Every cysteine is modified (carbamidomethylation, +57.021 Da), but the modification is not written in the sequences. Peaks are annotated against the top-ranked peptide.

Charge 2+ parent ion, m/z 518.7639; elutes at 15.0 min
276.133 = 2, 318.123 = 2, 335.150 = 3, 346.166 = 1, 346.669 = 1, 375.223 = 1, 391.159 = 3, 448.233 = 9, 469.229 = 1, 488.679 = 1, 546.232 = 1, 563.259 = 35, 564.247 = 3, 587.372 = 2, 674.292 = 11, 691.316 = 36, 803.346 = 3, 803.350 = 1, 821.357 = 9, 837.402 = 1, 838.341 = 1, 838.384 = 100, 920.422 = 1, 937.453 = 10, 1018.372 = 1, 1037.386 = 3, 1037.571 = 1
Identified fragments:
- 335.15: y2
- 448.23: y3
- 563.26: y4
- 691.32: y5
- 346.17: y5^2
- 838.38: y6
- 937.45: y7
- 469.23: y7^2
- 318.12: y2-17
- 546.23: y4-17
- 674.29: y5-17
- 821.36: y6-17
- 920.42: y7-17
- 276.13: int FQ
- 391.16: int FQD
Peptide call: VVFQDLCR - near certain
Chemical formula: C45H73N13O13S
Theoretical neutral mass: 1035.5172 Da
Precursor error: -3.8 ppm
Explained intensity: 92%
Backbone bonds with an ion: 6 of 7
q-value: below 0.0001
Source protein: 2,3-bisphosphoglycerate-independent phosphoglycerate mutase (gpmI, B2UMU5)
Protein positions: 81-88
Organism: Akkermansia muciniphila
Order not shown by the fragments: C7-R8

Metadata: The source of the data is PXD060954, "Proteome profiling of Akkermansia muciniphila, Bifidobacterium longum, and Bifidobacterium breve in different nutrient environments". The sample originates from Akkermansia muciniphila ATCC BAA-835. Recorded for this sample: strain: ATCC BAA-835; treatment: monoculture; medium: BHI base medium; material: cell pellet; time: 24 h. Protease for the digest: trypsin. The instrument was timsTOF Pro.